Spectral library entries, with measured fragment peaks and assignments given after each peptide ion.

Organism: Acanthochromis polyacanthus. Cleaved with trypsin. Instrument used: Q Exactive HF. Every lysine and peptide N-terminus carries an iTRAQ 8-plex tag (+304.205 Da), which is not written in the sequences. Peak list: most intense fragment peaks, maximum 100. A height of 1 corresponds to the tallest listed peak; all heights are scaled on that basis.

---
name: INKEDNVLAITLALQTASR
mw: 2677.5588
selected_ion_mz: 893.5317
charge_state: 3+
x: [101.088, 102.055, 110.072, 136.076, 139.087, 141.093, 141.103, 143.100, 145.110, 147.108, 149.117, 157.097, 158.092, 161.110, 165.118, 175.119, 188.111, 201.183, 203.184, 205.190, 219.194, 221.194, 223.201, 227.102, 232.141, 255.087, 259.093, 262.151, 305.210, 323.220, 345.225, 374.231, 388.284, 390.299, 392.241, 418.295, 434.240, 451.315, 458.309, 493.293, 532.340, 562.290, 580.346, 604.855, 613.856, 649.376, 661.878, 662.393, 675.374, 697.408, 697.919, 705.912, 709.386, 711.412, 744.930, 746.417, 754.389, 758.927, 759.437, 761.469, 767.949, 778.458, 787.444, 803.473, 838.408, 859.499, 860.513, 865.476, 879.508, 902.039, 949.528, 960.548, 962.572, 984.508, 985.474, 987.495, 992.599, 1002.513, 1064.564, 1073.631, 1113.575, 1114.563, 1117.620, 1143.600, 1144.668, 1161.608, 1183.598, 1187.121, 1187.638, 1199.596, 1211.573, 1212.624, 1230.678, 1257.754, 1259.772, 1260.682, 1269.698, 1297.733, 1470.859, 1471.862]
ab: [0.06, 0.03, 0.09, 0.11, 0.26, 0.04, 0.16, 0.33, 0.37, 0.24, 0.24, 0.09, 0.05, 0.16, 0.06, 0.27, 0.07, 1.00, 0.16, 0.43, 0.67, 0.11, 0.28, 0.03, 0.09, 0.05, 0.07, 0.12, 0.24, 0.03, 0.05, 0.06, 0.03, 0.03, 0.11, 0.30, 0.05, 0.23, 0.03, 0.03, 0.07, 0.09, 0.03, 0.11, 0.07, 0.17, 0.19, 0.15, 0.15, 0.06, 0.05, 0.12, 0.13, 0.13, 0.03, 0.24, 0.05, 0.05, 0.06, 0.06, 0.09, 0.21, 0.07, 0.12, 0.14, 0.16, 0.10, 0.03, 0.13, 0.03, 0.40, 0.36, 0.05, 0.05, 0.10, 0.03, 0.03, 0.07, 0.03, 0.17, 0.09, 0.03, 0.03, 0.03, 0.27, 0.62, 0.05, 0.05, 0.08, 0.03, 0.12, 0.10, 0.05, 0.18, 0.04, 0.13, 0.06, 0.04, 0.06, 0.08]
ann: [null, "imm E", null, null, null, null, null, null, null, null, null, null, "y1-NH3", null, null, "y1", null, null, null, null, null, null, null, null, null, null, null, "y2", "cleaved tag", null, null, null, null, "a1", null, "b1", "y4", null, null, null, "b2", "y5", null, "b5^2+", null, null, "b6^2+", null, "y6", null, null, null, null, "b7^2+", null, "y7", null, null, "b8-NH3^2+", null, "b8^2+", null, null, "b9^2+", null, "y8", null, null, null, null, null, "y9", null, null, null, null, null, null, null, "y10", null, null, null, null, "y11", null, null, null, null, null, null, null, null, "y12", null, null, null, null, "y14", "y14 isotope"]
Reliability: very likely, 90%

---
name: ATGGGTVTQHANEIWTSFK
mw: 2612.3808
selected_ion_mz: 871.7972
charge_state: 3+
x: [101.071, 110.071, 124.087, 136.075, 139.086, 141.091, 141.104, 143.100, 145.099, 145.110, 147.108, 149.116, 157.097, 159.091, 159.104, 160.088, 161.110, 162.094, 163.111, 165.117, 166.101, 175.119, 181.108, 188.110, 201.183, 203.183, 205.190, 209.103, 212.103, 219.193, 221.103, 221.194, 223.200, 230.113, 233.132, 251.143, 305.136, 305.209, 315.128, 323.146, 323.221, 357.175, 376.247, 388.283, 404.277, 418.296, 440.276, 451.315, 452.184, 459.282, 466.260, 468.275, 477.292, 534.317, 550.263, 565.270, 585.820, 591.338, 593.825, 594.328, 598.387, 607.821, 643.340, 648.354, 681.297, 685.417, 700.364, 731.403, 749.406, 750.888, 751.380, 756.376, 764.882, 786.464, 799.409, 807.438, 820.480, 821.423, 821.936, 830.459, 848.476, 892.458, 905.492, 910.438, 931.515, 949.522, 966.538, 972.541, 1049.576, 1059.569, 1077.580, 1085.629, 1154.542, 1155.576, 1196.631, 1214.669, 1215.636, 1224.536, 1328.711, 1399.742]
ab: [0.07, 1.00, 0.07, 0.04, 0.17, 0.11, 0.15, 0.34, 0.05, 0.28, 0.22, 0.16, 0.06, 0.05, 0.04, 0.02, 0.18, 0.04, 0.03, 0.09, 0.04, 0.19, 0.05, 0.05, 0.86, 0.19, 0.27, 0.11, 0.02, 0.59, 0.04, 0.13, 0.22, 0.05, 0.02, 0.03, 0.02, 0.25, 0.05, 0.04, 0.07, 0.02, 0.44, 0.04, 0.04, 0.06, 0.04, 0.45, 0.07, 0.04, 0.06, 0.12, 0.09, 0.04, 0.03, 0.05, 0.02, 0.02, 0.03, 0.04, 0.14, 0.14, 0.13, 0.06, 0.02, 0.22, 0.09, 0.07, 0.20, 0.05, 0.04, 0.04, 0.25, 0.28, 0.02, 0.06, 0.02, 0.07, 0.07, 0.05, 0.21, 0.02, 0.04, 0.05, 0.07, 0.13, 0.03, 0.36, 0.05, 0.10, 0.37, 0.11, 0.02, 0.03, 0.04, 0.07, 0.04, 0.03, 0.11, 0.09]
ann: ["imm Q", "imm H", null, null, null, null, null, null, null, null, null, null, null, "imm W", null, null, null, null, null, null, null, null, "int(HA-CO)", null, null, null, null, "int(HA)", "int(TQ-H2O)", null, null, null, null, "int(TQ)", null, null, null, "cleaved tag", "int(ANE)", "int(HAN)", null, "int(NEI)", "b1", null, null, null, null, "y1", "int(HANE)", "b2-H2O", null, null, "b2", "b3", null, null, null, "b4", null, null, "y2", "b10^2+", "b11^2+", "b5", null, "y3", "b12^2+", "b6-H2O", "b6", null, null, "b13-NH3^2+", "b13^2+", "y4", null, null, "a7", "b14^2+", null, "b7-H2O", "b7", null, null, null, "b8-H2O", "b8", null, "y5", null, "b9-H2O", "b9", "y6", null, null, "b10-H2O", "y7", null, null, "y8", null]
Reliability: near certain, 99%